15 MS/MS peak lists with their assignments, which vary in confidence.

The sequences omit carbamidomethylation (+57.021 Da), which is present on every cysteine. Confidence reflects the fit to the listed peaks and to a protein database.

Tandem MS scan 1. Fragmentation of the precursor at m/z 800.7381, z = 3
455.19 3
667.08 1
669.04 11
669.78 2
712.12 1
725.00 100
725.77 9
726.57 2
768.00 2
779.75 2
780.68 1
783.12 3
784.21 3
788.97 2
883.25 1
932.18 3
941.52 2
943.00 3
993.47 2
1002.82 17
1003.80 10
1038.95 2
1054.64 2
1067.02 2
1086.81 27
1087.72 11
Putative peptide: VEPAPAANSLGLGLKPGQSM[Dioxidation]MGSR (20%); or VEPAPAANSLGLGLKPGQSMM[Dioxidation]GSR (15%)
Same sequence; the site is what is uncertain.
Precursor neutral mass: 2399.192 Da
Ions assigned, taking the likeliest candidate: {"y20+++": 669.04, "y22+++": 725.00, "y23+++": 768.00, "y20++": 1002.82, "y22++": 1086.81}

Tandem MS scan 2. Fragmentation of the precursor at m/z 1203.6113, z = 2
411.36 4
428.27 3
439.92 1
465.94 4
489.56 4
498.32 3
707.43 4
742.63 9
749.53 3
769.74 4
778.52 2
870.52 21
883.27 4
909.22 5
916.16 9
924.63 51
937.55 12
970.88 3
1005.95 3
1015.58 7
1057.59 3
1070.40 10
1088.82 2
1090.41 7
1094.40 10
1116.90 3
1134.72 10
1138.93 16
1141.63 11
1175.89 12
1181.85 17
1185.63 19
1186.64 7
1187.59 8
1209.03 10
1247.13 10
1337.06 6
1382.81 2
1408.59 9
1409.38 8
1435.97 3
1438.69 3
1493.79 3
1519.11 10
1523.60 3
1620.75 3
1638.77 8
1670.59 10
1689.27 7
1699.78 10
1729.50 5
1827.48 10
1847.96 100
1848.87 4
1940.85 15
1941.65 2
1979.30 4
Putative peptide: [Delta:H(2)C(2)]-FANSLPINDPLQTVYQLM[Oxidation]SGR (85%)
PTMs: an acetaldehyde adduct on the N-terminus and oxidation on M18
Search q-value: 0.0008
Precursor neutral mass: 2405.208 Da
Order not shown by the fragments: A2-L5, P6-N8, P10-Q12, T13-V14, Q16-L17, M18-R21
Ions assigned: {"b4-H2O+": 428.27, "y4+": 465.94, "y6+": 707.43, "y7+": 870.52, "b8+": 883.27, "y16++": 924.63, "y18-H2O++": 1015.58, "y9+": 1070.40, "y20++": 1116.90, "y12+": 1408.59, "y13+": 1523.60, "y14-NH3+": 1620.75, "b15+": 1699.78, "y16+": 1847.96, "y16+ M+1": 1848.87, "b17+": 1940.85, "b17+ M+1": 1941.65}

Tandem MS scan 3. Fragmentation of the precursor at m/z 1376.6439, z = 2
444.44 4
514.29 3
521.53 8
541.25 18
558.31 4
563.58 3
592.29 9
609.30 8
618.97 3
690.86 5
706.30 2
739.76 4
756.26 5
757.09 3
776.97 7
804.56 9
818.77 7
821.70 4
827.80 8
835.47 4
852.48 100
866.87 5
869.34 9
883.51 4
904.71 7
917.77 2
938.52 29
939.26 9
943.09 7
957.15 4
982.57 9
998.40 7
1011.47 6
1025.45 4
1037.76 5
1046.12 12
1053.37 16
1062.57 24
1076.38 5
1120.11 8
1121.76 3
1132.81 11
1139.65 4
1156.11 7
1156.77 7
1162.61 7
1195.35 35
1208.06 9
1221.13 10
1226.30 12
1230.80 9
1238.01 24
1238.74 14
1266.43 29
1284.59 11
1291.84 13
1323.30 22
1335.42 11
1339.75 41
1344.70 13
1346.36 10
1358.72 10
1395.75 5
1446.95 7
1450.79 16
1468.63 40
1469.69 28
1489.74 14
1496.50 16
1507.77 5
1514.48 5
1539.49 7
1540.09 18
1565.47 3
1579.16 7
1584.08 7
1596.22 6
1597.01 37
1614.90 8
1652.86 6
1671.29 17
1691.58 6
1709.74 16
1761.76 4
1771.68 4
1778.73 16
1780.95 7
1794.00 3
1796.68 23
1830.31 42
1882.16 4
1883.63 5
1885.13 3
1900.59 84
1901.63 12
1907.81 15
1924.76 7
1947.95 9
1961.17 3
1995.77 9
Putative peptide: TEAYEYAQSLGAETCP[Oxidation]LPSFQVFK (70%)
Precursor neutral mass: 2751.273 Da
Ions assigned: {"y4+": 521.53, "y7-NH3+": 835.47, "y7+": 852.48, "b8-H2O+": 938.52, "b8-NH3+": 939.26, "b9-H2O+": 1025.45, "b10-NH3+": 1139.65, "b11-H2O+": 1195.35, "y21++": 1226.30, "y10+": 1238.74, "b12-H2O+": 1266.43, "b12+": 1284.59, "y11+": 1339.75, "b13-H2O+": 1395.75, "y12-H2O+": 1450.79, "y12+": 1468.63, "y12+ M+1": 1469.69, "y14+": 1597.01, "y15+": 1709.74, "y16+": 1796.68, "b17+": 1900.59, "b17+ M+1": 1901.63, "y18+": 1995.77}

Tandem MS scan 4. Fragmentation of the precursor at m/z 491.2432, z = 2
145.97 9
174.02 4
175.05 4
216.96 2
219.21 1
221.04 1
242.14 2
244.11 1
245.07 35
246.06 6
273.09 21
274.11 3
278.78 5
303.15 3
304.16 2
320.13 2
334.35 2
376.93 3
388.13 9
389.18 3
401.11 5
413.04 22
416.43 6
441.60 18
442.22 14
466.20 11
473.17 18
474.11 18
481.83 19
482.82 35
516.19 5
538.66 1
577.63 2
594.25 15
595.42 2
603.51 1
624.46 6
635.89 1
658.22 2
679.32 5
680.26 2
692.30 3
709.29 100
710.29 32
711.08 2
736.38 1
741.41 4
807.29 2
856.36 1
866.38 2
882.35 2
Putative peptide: [Delta:H(2)C(2)]-VFDQYQR (75%)
Precursor neutral mass: 980.472 Da
Ions assigned: {"y1+": 175.05, "a2+": 245.07, "b2+": 273.09, "y2+": 303.15, "b3+": 388.13, "b3+ M+1": 389.18, "y3+": 466.20, "b4+": 516.19, "y4+": 594.25, "y4+ M+1": 595.42, "b5+": 679.32, "b5+ M+1": 680.26, "y5-NH3+": 692.30, "y5+": 709.29, "y5+ M+1": 710.29, "b6+": 807.29}

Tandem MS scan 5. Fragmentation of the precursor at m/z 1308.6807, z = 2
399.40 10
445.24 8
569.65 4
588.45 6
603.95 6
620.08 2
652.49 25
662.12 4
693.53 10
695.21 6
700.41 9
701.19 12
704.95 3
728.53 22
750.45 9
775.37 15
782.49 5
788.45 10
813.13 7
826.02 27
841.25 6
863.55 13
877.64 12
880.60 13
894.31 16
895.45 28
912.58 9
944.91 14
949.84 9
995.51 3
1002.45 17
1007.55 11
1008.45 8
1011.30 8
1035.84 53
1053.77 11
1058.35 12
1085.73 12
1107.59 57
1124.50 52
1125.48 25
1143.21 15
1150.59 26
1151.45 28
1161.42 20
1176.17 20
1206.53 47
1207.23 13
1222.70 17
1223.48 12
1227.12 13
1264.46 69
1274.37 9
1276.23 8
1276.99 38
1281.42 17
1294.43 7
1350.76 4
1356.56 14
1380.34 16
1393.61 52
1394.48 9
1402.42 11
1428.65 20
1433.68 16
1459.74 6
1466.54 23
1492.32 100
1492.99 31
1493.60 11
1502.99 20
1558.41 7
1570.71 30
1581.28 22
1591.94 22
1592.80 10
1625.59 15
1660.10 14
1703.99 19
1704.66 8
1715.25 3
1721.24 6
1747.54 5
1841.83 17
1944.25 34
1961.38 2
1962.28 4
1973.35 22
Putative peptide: AEVQNLGGE[Methyl]LVVSGVDSAM[Oxidation]SLIQAAK (30%); or AE[Methyl]VQNLGGELVVSGVDSAM[Oxidation]SLIQAAK (5%)
Same sequence; the site is what is uncertain.
Precursor neutral mass: 2615.347 Da
Ions assigned, taking the likeliest candidate: {"b7-NH3+": 695.21, "y8+": 877.64, "b9-H2O+": 894.31, "b9-NH3+": 895.45, "b9+": 912.58, "b10-H2O+": 1007.55, "y10+": 1035.84, "b11-NH3+": 1107.59, "b11+": 1124.50, "b11+ M+1": 1125.48, "y11+": 1150.59, "b12-NH3+": 1206.53, "b14-NH3+": 1350.76, "y14+": 1393.61, "y14+ M+1": 1394.48, "y15+": 1492.99, "y16+": 1591.94, "y16+ M+1": 1592.80}

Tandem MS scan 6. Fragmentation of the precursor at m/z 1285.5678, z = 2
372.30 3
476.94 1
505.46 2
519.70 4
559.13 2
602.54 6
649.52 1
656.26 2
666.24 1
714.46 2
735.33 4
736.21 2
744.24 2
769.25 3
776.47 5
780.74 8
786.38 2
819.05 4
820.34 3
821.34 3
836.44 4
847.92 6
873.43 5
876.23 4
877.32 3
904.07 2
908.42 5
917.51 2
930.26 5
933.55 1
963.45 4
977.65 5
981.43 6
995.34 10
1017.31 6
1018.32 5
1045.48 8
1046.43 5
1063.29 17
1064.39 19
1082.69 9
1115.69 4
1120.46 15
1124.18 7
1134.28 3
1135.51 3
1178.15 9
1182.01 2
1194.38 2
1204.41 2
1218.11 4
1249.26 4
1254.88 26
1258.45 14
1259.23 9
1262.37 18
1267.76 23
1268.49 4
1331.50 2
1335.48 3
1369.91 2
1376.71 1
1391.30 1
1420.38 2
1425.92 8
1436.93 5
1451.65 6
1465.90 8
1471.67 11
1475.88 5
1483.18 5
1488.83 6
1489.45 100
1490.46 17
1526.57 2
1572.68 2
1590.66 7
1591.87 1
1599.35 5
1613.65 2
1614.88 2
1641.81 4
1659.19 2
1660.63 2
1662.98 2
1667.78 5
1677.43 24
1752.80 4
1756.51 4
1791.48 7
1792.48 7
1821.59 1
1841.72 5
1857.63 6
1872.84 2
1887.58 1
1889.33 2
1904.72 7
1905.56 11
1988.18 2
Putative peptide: YIELFLNSTPGGGSGM[Oxidation]GGSGM[Dioxidation]GGYGR (75%); or YIELFLNSTP[Oxidation]GGGSGMGGSGM[Dioxidation]GGYGR (5%)
Same sequence; the site is what is uncertain.
Precursor neutral mass: 2569.121 Da
Ions assigned, taking the likeliest candidate: {"b5+": 666.24, "b7-NH3+": 876.23, "b7-NH3+ M+1": 877.32, "y10+": 930.26, "b8-NH3+": 963.45, "b9-H2O+": 1063.29, "b9-NH3+": 1064.39, "y23++": 1082.69, "y12+": 1134.28, "b10+": 1178.15, "y15+": 1335.48, "y17+": 1489.45, "y17+ M+1": 1490.46, "y18+": 1590.66, "y19-NH3+": 1660.63, "y19+": 1677.43, "y20+": 1791.48, "y20+ M+1": 1792.48, "b19+": 1841.72, "y21+": 1904.72}

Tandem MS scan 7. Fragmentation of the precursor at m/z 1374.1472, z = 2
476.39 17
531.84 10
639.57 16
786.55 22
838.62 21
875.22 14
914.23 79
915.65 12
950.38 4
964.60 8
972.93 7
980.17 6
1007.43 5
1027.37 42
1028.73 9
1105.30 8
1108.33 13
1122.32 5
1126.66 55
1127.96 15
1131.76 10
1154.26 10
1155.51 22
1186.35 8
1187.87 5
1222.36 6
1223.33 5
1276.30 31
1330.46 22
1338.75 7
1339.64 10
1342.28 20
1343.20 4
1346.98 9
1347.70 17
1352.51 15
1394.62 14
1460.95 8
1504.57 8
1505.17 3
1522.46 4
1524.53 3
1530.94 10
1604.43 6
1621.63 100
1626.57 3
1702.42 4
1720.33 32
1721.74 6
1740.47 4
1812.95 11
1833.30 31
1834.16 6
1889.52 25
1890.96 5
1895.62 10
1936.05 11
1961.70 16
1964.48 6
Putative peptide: [Delta:H(2)C(2)]-DYLNEGAM[Oxidation]ADTADLVVLGAFYGQGSK (85%)
PTMs: an acetaldehyde adduct on the N-terminus and oxidation on M8
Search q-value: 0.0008
Precursor neutral mass: 2746.280 Da
Order not shown by the fragments: D1-Y2, L3-A7, M8-A9, T11-D13, F20-Y21, G22-K26
Ions assigned: {"y5+": 476.39, "y7+": 786.55, "y9+": 914.23, "y19++": 980.17, "b9+": 1007.43, "y10+": 1027.37, "b10-NH3+": 1105.30, "y22++ or y11-H2O+": 1108.33, "b10+": 1122.32, "y11+": 1126.66, "y24++": 1222.36, "b12-H2O+": 1276.30, "y13+": 1338.75, "b14-H2O+": 1504.57, "b14+": 1522.46, "b15-NH3+": 1604.43, "b15+": 1621.63, "b18+": 1890.96, "b19+": 1961.70}

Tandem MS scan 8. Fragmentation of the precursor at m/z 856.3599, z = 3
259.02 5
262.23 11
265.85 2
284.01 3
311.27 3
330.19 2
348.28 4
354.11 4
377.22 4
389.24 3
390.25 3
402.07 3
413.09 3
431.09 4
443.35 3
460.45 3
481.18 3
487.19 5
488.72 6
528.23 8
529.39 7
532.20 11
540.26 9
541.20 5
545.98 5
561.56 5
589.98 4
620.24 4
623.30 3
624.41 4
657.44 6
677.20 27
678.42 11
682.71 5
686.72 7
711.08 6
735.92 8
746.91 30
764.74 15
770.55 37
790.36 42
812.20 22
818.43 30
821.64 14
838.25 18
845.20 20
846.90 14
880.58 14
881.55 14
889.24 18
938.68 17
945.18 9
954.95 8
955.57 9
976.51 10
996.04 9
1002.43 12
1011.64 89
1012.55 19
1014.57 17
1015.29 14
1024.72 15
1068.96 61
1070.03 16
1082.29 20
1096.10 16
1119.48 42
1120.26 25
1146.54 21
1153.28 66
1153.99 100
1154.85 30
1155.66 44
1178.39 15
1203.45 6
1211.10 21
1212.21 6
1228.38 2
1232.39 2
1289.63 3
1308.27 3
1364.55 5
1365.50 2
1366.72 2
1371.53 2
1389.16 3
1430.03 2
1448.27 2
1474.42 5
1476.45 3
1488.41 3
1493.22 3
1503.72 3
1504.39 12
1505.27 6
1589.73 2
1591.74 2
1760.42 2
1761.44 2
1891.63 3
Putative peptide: not identified
Precursor neutral mass: 2566.058 Da

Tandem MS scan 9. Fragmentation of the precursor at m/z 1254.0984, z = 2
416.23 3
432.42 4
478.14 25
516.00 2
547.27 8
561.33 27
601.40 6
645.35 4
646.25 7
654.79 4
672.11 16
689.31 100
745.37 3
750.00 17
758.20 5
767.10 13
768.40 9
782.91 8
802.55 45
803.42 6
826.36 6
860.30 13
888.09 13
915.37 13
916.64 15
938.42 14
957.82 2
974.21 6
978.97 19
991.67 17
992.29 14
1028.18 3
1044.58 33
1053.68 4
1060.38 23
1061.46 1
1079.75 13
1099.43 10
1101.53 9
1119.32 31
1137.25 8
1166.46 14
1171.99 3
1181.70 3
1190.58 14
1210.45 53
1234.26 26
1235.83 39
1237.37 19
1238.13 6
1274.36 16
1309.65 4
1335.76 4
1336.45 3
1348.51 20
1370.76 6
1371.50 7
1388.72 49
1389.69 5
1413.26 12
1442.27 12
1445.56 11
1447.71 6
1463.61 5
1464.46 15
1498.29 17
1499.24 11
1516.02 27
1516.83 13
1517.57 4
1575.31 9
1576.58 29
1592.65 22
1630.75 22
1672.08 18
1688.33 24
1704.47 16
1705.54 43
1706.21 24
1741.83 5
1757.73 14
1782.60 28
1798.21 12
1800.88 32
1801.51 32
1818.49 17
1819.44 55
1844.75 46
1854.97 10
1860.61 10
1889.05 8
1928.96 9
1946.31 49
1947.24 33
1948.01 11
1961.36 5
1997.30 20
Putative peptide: DFSALESQLQDTQELLQEE[Methyl]NR (55%); or DFSALESQLQDTQELLQE[Methyl]ENR (30%)
Same sequence; the site is what is uncertain.
Precursor neutral mass: 2506.182 Da
Ions assigned, taking the likeliest candidate: {"y3+": 432.42, "y4+": 561.33, "b6-H2O+": 645.35, "b6-NH3+": 646.25, "y5+": 689.31, "y6+": 802.55, "y6+ M+1": 803.42, "b8-H2O+": 860.30, "y7+": 915.37, "b9+": 991.67, "y8+": 1044.58, "y18++": 1079.75, "b10-H2O+": 1101.53, "b10+": 1119.32, "b12+": 1335.76, "y11-H2O+": 1370.76, "y11-NH3+": 1371.50, "y11+": 1388.72, "y11+ M+1": 1389.69, "b13-H2O+": 1445.56, "b13+": 1463.61, "b14+": 1592.65, "b15+": 1705.54, "y14+": 1757.73, "b16-H2O+": 1800.88, "y15+": 1844.75, "b17-H2O+": 1928.96}

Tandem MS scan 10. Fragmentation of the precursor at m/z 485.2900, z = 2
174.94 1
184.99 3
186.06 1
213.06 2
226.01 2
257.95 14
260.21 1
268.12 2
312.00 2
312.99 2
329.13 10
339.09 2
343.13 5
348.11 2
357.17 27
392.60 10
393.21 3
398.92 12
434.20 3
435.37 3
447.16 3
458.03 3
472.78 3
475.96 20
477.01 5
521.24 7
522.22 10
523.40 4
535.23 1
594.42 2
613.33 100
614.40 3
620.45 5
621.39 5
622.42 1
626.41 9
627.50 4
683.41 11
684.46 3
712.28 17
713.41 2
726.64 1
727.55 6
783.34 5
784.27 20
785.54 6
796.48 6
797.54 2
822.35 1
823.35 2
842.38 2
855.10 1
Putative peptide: NE[Methyl]NKLLPK (55%); or SGLVPQQIK (15%)
The evidence is split between these peptides.
Precursor neutral mass: 968.565 Da
Ions assigned, taking the likeliest candidate: {"b2+": 257.95, "y3-H2O+": 339.09, "y3+": 357.17, "prec-H2O++": 475.96, "b5+": 613.33, "b5+ M+1": 614.40, "y6+": 712.28, "y6+ M+1": 713.41, "b7+": 823.35}

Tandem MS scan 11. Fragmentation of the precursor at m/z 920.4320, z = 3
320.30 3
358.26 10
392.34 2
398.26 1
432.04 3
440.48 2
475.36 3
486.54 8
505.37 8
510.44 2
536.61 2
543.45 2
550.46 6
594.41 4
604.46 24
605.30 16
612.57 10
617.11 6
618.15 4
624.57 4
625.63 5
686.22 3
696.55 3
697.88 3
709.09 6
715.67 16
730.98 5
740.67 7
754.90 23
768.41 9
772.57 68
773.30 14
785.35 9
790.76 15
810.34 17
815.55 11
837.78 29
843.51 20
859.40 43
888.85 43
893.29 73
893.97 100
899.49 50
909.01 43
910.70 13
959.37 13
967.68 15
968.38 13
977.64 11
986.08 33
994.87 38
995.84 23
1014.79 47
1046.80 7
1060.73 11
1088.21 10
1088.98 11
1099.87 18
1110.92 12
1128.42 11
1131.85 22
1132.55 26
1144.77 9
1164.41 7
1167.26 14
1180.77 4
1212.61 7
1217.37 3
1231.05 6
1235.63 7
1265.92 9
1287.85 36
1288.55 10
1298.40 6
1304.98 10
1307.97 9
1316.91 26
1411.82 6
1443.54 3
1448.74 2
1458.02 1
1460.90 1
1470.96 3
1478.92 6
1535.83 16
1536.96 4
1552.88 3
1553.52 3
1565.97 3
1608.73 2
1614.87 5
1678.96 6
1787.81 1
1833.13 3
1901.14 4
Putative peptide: no confident match
Precursor neutral mass: 2758.274 Da

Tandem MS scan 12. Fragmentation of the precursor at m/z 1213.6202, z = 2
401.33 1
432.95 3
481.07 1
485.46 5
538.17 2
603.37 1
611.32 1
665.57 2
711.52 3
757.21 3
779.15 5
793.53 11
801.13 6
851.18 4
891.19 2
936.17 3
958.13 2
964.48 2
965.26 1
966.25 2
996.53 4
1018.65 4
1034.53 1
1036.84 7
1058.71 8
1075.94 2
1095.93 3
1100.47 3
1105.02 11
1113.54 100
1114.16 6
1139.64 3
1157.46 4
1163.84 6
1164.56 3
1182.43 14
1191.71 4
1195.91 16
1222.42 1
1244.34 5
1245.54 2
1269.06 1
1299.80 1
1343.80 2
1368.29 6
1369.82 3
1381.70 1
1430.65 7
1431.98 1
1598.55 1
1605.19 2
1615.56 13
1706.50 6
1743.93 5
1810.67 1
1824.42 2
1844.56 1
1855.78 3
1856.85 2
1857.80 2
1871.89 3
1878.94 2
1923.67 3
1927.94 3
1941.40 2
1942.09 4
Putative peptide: VTPGSGALQGQSVSVW[Dioxidation]ELLFYR (85%)
PTMs: dioxidation on W16
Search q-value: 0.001
Precursor neutral mass: 2425.226 Da
Order not shown by the fragments: V1-T2, P3-G6, A7-L8, G10-Q11, W16-E17, F20-R22
Ions assigned: {"y5+": 711.52, "b9-H2O+": 793.53, "b10-NH3+": 851.18, "b11+": 996.53, "y7+": 1058.71, "y20-H2O++ or y20-NH3++": 1105.02, "y20++": 1113.54, "y8-H2O+": 1139.64, "y8+": 1157.46, "b13-H2O+": 1164.56, "b13+": 1182.43, "y9+": 1244.34, "y9+ M+1": 1245.54, "y10+": 1343.80, "y11+": 1430.65, "y13+": 1615.56, "y14+": 1743.93, "y16+": 1927.94, "b19+": 1942.09}

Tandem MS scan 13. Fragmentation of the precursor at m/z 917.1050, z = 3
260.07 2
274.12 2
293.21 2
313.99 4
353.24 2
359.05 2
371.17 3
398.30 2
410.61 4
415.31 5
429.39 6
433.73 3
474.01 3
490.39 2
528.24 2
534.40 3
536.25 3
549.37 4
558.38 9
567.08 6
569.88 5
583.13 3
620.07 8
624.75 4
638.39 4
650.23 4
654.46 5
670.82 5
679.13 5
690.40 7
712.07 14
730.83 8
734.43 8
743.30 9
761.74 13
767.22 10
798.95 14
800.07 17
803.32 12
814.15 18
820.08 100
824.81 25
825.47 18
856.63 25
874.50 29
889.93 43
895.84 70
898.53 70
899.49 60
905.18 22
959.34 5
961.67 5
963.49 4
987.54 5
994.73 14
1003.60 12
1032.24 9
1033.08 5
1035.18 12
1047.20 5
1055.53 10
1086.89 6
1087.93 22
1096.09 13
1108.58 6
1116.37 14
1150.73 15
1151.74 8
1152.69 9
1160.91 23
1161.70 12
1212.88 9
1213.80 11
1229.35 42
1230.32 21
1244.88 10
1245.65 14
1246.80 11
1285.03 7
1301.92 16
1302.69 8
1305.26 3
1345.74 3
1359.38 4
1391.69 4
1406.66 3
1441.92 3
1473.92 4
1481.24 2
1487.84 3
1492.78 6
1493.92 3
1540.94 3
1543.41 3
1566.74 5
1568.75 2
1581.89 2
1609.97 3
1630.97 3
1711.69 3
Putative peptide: YQHEQM[Oxidation]NATHTQLFLEKDEEIK selected as M+1 (95%)
PTMs: oxidation on M6
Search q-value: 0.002
Precursor neutral mass: 2748.293 Da (M+1 peak)
Order not shown by the fragments: Y1-Q2, M6-H10, Q12-L13, L15-E16, K17-D18
Ions assigned: {"b2-H2O+": 274.12, "y3-H2O+": 371.17, "b3+": 429.39, "b4+": 558.38, "b12++ or y6-H2O+": 743.30, "b13++": 800.07, "y20+++": 820.08, "b16++": 994.73, "y8+": 1003.60, "y17++": 1032.24, "y18++": 1096.09, "b18++": 1116.37, "y9+": 1150.73, "y9+ M+1": 1151.74, "y19++": 1160.91, "y20++": 1229.35, "b20++": 1244.88, "b21++": 1301.92, "y11+": 1391.69, "y12+": 1492.78, "y12+ M+1": 1493.92}

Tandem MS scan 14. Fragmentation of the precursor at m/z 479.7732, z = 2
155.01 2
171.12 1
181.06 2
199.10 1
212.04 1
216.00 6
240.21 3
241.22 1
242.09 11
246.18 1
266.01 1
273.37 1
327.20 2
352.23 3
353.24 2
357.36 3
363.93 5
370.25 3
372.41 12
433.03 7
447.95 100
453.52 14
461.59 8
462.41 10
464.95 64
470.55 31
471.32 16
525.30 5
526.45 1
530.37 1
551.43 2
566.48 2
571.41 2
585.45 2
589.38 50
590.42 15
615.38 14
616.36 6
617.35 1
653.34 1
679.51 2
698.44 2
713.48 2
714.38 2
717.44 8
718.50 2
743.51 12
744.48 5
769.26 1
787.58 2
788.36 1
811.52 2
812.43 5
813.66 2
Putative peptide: [Delta:H(2)C(2)]-SQKPVM[Oxidation]VK (75%)
Precursor neutral mass: 957.532 Da
Ions assigned: {"b2+": 242.09, "b3-H2O+": 352.23, "b3+": 370.25, "prec-H2O++": 470.55, "b5+": 566.48, "y5-H2O+": 571.41, "y5+": 589.38, "y5+ M+1": 590.42, "b6+": 713.48, "y6+": 717.44, "y6+ M+1": 718.50, "b7+": 812.43}

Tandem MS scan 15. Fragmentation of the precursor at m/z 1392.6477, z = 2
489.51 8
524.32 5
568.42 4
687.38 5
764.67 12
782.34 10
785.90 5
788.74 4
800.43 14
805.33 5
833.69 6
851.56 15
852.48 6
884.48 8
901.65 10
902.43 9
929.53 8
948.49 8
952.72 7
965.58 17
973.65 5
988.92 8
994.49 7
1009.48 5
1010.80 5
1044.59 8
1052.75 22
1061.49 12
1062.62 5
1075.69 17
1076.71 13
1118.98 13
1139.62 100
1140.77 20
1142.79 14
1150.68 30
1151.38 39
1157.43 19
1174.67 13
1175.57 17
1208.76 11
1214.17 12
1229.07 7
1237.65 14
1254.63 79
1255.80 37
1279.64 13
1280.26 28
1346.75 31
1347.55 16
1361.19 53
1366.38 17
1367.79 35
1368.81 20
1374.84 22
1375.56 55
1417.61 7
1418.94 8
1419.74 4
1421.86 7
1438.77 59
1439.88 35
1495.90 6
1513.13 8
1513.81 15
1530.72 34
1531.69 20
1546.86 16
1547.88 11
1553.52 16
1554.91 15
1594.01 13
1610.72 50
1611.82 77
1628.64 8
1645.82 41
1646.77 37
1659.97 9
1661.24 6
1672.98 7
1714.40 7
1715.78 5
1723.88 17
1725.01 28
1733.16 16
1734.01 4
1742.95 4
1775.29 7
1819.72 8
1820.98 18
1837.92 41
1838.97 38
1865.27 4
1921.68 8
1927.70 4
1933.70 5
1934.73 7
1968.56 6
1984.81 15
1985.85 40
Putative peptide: unidentified
Precursor neutral mass: 2783.281 Da

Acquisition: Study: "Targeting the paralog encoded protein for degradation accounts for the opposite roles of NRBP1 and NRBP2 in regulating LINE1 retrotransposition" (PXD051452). Material from Homo sapiens was analysed. Proteins were digested with trypsin. Expect fragment mass errors of up to 0.5 m/z.